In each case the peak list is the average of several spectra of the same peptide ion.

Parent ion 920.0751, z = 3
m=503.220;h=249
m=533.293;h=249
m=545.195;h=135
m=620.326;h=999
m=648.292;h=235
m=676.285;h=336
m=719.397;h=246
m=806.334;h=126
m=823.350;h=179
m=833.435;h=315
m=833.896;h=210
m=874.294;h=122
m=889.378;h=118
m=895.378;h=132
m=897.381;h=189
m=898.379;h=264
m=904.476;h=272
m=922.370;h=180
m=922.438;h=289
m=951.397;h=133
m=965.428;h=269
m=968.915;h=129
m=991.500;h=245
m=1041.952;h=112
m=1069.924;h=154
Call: EMTGSGIFAAGGEGEEDESANVSATSVR (0.90)
Molecular formula: C111H176N32O48S
Calculated mass: 2757.2035 Da
Share of listed intensity explained: 64%
Annotated peaks:
| m/z | ion |
|---|---|
| 620.326 | y6 |
| 676.285 | b7 |
| 833.435 | y8 |
| 904.476 | y9 |
| 965.428 | b10 |
| 533.293 | y5 |
| 719.397 | y7 |
| 991.500 | y10 |
| 648.292 | a7 |
| 897.381 | y18(2+) |
| 823.350 | b8 |
| 545.195 | b6-H2O |
| 1041.952 | y21(2+) |

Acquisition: Source organism: Zea mays. Fragmentation technique: CID.